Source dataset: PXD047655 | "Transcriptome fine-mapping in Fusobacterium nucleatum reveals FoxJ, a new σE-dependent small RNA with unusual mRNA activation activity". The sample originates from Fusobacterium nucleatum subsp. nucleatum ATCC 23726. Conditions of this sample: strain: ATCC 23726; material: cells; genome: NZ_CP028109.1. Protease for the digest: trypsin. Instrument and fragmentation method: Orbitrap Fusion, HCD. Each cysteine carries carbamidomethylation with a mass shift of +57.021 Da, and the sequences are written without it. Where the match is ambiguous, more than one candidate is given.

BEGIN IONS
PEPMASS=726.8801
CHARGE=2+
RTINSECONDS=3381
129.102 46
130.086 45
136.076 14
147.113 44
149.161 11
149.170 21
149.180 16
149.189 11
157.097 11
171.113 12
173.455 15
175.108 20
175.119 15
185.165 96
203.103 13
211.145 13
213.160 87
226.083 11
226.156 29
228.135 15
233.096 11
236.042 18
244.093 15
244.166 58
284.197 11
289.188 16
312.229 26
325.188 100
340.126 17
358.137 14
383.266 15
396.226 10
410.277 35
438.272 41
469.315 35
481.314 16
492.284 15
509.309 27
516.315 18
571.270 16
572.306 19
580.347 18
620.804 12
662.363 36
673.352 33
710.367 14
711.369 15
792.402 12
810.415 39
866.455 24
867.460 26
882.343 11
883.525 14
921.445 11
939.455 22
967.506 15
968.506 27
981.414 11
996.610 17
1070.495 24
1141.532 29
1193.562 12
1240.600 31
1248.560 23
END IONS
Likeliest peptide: VIVAMEHTSN[Ammonia-loss]GAIK
Probability: 0.70
Observed mass: 1451.746 Da
Fragment annotation: {"185.165": "a2", "213.160": "b2", "129.102": "y1-H2O", "130.086": "y1-NH3", "147.113": "y1", "810.415": "y8", "673.352": "y7", "1240.600": "y12", "1141.532": "y11", "312.229": "b3", "1070.495": "y10", "939.455": "y9", "572.306": "y6", "571.270": "y11++", "383.266": "b4", "620.804": "y12++", "792.402": "y8-H2O", "1193.562": "b12", "921.445": "y9-H2O", "284.197": "IVA internal", "226.083": "N[Ammonia-loss]GA internal"}